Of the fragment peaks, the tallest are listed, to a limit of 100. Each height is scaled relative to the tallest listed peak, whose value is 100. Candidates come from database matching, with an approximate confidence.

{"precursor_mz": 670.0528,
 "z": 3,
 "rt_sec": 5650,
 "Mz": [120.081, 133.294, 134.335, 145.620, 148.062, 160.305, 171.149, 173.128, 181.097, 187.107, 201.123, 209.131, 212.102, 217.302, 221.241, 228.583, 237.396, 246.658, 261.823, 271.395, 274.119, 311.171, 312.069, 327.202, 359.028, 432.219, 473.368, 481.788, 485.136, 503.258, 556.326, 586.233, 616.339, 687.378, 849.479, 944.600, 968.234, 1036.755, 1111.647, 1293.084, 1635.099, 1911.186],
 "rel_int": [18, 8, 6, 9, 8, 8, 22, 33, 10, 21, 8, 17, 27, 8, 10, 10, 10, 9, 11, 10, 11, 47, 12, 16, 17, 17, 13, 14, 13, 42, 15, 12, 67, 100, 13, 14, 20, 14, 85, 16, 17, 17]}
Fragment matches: int(TV-CO) = 173.128; int(TV) = 201.123; b3-H2O = 212.102; b4-H2O = 311.171; y3 = 432.219; y4 = 503.258; y10²⁺ = 556.326; y5 = 616.339; y6 = 687.378; y10 = 1111.647
Match: GATVVAIDVAPTLIALAQER (0.90)
Modifications: none
Error: +0.1 ppm
Share of listed intensity explained: 52%
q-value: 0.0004
Precursor neutral mass: 2007.137 Da
Residues whose order the peaks leave open: G1-A10, P11-I14, Q18-R20

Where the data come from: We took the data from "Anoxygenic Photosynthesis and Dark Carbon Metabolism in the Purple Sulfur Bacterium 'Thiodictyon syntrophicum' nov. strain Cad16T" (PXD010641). Sample: Candidatus Thiodictyon syntrophicum str. Cad16. Conditions of this sample: strain: Cad16T; genome: GCA_002813775.1; material: cells from in situ dialysis bag culture; medium: autotrophic Pfennig's medium II; setting: Lake Cadagno chemocline, in situ. enzyme=trypsin. The peptide ions were fragmented by HCD; the mass spectrometer was Q Exactive.